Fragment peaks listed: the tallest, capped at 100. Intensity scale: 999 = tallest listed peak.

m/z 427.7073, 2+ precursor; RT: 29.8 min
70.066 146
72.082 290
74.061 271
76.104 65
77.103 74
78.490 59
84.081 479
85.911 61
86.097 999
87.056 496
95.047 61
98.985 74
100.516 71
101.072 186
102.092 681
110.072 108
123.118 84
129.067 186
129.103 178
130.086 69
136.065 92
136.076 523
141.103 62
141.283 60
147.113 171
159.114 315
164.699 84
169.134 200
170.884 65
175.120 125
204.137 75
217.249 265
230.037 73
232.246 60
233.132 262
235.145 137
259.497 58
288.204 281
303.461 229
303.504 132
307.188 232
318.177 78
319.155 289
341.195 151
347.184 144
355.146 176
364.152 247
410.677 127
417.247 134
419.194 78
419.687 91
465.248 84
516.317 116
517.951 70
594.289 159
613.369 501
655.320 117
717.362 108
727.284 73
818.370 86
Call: M(+15.99)IEFNGK
Confidence: confident
Mods: oxidation on M1; Precursor mass error: -0.4 ppm; Matched intensity: 29%; Bond coverage: 5 of 6; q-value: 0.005; Protein match: Phospholipase A2 activating protein homolog (Plap, Q9GUB1); Location: 550-556; Neutral mass: 853.400 Da; Order not fixed by the main ion series: M1-I2
Fragment ions: 84.081: Imm-K-NH3, 86.097: Imm-L/I, 87.056: Imm-N, 129.103: y1-H2O, 130.086: y1-NH3, 147.113: y1, 204.137: y2, 233.132: a2, 318.177: y3, 419.194: parent-NH3²⁺, 465.248: y4, 594.289: y5

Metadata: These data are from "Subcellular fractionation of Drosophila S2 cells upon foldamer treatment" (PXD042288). Species sampled: Drosophila melanogaster. Recorded for this sample: material: cultured cells; medium: Schneider's Drosophila medium; time: 48 h. Peptides were produced with trypsin as the protease. The fragmentation method was HCD, and the measurements were made on Q Exactive HF.